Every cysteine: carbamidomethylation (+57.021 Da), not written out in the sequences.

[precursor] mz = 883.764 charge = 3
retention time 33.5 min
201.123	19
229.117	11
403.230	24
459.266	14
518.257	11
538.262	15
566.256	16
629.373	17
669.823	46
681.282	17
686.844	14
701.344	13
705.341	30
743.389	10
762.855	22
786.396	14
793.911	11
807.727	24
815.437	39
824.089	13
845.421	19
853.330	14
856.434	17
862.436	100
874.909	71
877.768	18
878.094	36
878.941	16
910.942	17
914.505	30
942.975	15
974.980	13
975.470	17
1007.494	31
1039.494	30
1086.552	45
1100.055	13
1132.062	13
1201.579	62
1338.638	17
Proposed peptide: DLGTGKEQSM[Oxidation]TITGGSALPRDDIDR
Assignment confidence: probable, 90%
Modifications: oxidation on M10
Calculated monoisotopic mass: 2648.2712 Da
Intensity explained: 47%
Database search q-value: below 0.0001
Source protein: Chaperone protein DnaK (dnaK, Q0RBC4)
Observed mass: 2648.270 Da
Ion assignments:
201.123	19 <a_2+>
229.117	11 <b_2+>
403.230	24 <y_3+>
459.266	14 <none>
518.257	11 <y_4+>
538.262	15 <none>
566.256	16 <none>
629.373	17 <none>
669.823	46 <none>
681.282	17 <none>
686.844	14 <y_13++>
701.344	13 <b_7+>
705.341	30 <none>
743.389	10 <y_14++>
762.855	22 <none>
786.396	14 <none>
793.911	11 <y_15++>
807.727	24 <y_23+++>
815.437	39 <none>
824.089	13 <none>
845.421	19 <y_24+++>
853.330	14 <none>
856.434	17 <none>
862.436	100 <precursor-CH4SO+++>
874.909	71 <none>
877.768	18 <precursor-H2O+++>
878.094	36 <precursor-NH3+++>
878.941	16 <y_17-CH4SO++>
910.942	17 <y_17++>
914.505	30 <none>
942.975	15 <y_18-CH4SO++>
974.980	13 <y_18++>
975.470	17 <none>
1007.494	31 <y_19-CH4SO++>
1039.494	30 <y_19++>
1086.552	45 <none>
1100.055	13 <y_21-CH4SO++>
1132.062	13 <y_21++>
1201.579	62 <none>
1338.638	17 <none>

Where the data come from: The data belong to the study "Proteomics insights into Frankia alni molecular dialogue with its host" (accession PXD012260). Sample: Frankia alni ACN14a. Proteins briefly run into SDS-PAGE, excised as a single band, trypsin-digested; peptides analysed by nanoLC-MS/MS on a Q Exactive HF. Recorded for this sample: strain: ACN14a. The digesting enzyme was trypsin.